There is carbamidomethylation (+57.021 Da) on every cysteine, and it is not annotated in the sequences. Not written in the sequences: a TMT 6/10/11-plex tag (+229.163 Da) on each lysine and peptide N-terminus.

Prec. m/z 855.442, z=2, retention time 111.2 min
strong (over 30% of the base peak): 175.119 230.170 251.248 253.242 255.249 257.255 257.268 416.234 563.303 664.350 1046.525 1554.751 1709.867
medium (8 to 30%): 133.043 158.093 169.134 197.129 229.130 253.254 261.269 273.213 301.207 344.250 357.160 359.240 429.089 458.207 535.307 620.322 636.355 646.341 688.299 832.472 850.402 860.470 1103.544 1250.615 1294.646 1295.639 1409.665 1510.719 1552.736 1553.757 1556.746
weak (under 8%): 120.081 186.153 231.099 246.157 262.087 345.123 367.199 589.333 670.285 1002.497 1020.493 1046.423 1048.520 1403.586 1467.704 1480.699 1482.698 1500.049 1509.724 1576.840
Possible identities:
1. ADFTPVCTTELAR, probability 0.99
Cleavages seen: 10 of 12; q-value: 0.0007; From protein: Peroxiredoxin-6 (A0A3Q2E494); Observed mass: 1708.869 Da; Cleavage: one end was not made by the enzyme; Residues whose order the peaks leave open: P5-V6, T9-E10
What each peak is: 175.119 is y_1, 246.157 is y_2, 359.240 is y_3, 589.333 is y_5, 850.402 is y_7, 1046.525 is y_9, 1294.646 is y_11, 1409.665 is y_12, 301.207 is b_1, 416.234 is b_2, 563.303 is b_3, 664.350 is b_4, 860.470 is b_6, 1020.493 is b_7, 158.093 is y_1-NH3, 229.130 is y_2-NH3, 646.341 is b_4-H2O, 1002.497 is b_7-H2O, 1103.544 is b_8-H2O, 273.213 is a_1, 535.307 is a_3, 636.355 is a_4, 832.472 is a_6, 1709.867 is p, 357.160 is internal PVC, 458.207 is internal TPVC, 688.299 is internal PVCTTE, 120.081 is Imm-F, 133.043 is Imm-C(cam), 230.170 is intact tag, 1295.639 is y_11 13C

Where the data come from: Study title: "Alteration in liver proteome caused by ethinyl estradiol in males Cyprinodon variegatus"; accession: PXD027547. Taxon: Cyprinodon variegatus. Sample conditions: run type: fraction series; material: liver; sex: male; TMT mix: 5 ethinyl estradiol 100 ng/L pools and 5 solvent control (DMSO) pools; time: 7 days exposure. For digestion, trypsin was used. Instrument: LTQ Orbitrap Elite.